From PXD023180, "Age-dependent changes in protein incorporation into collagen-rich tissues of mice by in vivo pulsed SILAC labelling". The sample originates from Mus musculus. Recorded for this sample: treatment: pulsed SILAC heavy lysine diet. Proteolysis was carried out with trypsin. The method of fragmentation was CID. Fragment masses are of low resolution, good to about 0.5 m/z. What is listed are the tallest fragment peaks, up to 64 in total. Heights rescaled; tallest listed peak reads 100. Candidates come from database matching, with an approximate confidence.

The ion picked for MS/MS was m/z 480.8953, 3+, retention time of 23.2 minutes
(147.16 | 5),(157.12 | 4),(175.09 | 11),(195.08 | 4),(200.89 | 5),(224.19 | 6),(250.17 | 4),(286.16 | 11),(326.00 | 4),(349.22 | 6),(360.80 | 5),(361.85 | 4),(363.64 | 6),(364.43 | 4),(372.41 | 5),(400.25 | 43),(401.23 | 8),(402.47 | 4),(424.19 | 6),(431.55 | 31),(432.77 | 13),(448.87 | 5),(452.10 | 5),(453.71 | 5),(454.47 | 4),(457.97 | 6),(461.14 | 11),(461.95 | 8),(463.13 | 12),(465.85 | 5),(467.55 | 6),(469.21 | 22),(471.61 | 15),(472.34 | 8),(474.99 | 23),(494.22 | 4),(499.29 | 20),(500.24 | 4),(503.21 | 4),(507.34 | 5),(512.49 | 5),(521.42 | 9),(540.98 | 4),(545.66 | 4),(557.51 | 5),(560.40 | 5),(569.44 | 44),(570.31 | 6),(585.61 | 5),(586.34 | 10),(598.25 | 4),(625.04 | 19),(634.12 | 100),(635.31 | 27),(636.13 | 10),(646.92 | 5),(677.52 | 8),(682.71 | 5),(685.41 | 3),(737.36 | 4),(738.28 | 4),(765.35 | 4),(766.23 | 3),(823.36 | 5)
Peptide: SSEGEEHSVVPQR (near certain, 99%)
Modified residues: none
Elemental formula: C58H93N19O24
Precursor error: -0.0 ppm
Explained intensity: 50%
Bond coverage: 7 of 12
Protein match: Filaggrin-2 (Flg2, Q2VIS4)
Taxon: Mus musculus
Precursor neutral mass: 1439.664 Da
Termini: one end was not made by the enzyme
Peak identities: 147.16 = a2, 175.09 = y1 or b2, 286.16 = b3-H2O or y2-NH3, 400.25 = y3, 401.23 = y3 iso1, 471.61 = b9++, 474.99 = p-H2O+++, 499.29 = y4, 500.24 = y4 iso1, 521.42 = b10++, 540.98 = y9++, 569.44 = y10++, 598.25 = y5, 625.04 = b12-H2O++ or y11-H2O++, 634.12 = y11++ or b12++, 677.52 = y12++, 685.41 = y6